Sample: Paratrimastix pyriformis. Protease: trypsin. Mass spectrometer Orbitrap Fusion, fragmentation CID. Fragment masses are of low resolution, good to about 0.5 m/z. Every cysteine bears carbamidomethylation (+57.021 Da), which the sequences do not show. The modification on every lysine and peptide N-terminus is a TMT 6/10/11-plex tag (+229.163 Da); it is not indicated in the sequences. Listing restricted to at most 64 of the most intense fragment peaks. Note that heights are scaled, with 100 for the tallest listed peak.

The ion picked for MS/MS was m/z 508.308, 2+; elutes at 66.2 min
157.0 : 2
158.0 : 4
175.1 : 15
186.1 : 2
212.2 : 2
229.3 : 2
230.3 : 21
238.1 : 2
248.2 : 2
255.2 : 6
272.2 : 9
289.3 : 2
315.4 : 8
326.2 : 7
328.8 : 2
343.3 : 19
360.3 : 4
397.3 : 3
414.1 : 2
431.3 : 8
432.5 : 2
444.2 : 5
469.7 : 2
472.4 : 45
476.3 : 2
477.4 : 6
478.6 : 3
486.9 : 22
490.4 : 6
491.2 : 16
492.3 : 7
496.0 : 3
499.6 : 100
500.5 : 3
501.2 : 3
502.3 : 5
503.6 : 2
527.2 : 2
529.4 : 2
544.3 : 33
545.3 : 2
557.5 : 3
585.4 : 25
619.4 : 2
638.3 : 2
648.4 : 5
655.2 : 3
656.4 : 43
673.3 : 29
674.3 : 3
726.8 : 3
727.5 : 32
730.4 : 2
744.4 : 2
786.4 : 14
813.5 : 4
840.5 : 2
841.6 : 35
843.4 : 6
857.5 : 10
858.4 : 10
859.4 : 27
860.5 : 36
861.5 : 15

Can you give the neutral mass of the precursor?
The calculation (m/z − 1.00728) × 2 returns 1014.601 Da.

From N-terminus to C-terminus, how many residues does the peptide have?
A total of 7 residues.

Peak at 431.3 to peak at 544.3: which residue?
It works out to 113.0, which fits leucine or isoleucine (L/I) (residue mass 113.1).

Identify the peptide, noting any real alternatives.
{"LEIAANR": "95%"}

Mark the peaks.
499.6,precursor-H2O(2+)
472.4,b2
656.4,b4
841.6,b6
544.3,y5
727.5,b5
673.3,y6
585.4,b3
343.3,b1
175.1,y1
272.2,y2-NH3
315.4,a1
431.3,y4
444.2,a2
813.5,a6
360.3,y3
557.5,a3
674.3,y6 iso1
545.3,y5 iso1
414.1,y4-NH3
289.3,y2

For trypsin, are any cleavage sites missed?
None were missed.

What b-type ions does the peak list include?
b1, b2, b3, b4, b5 and b6.

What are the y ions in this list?
y1, y2, y3, y4, y5 and y6.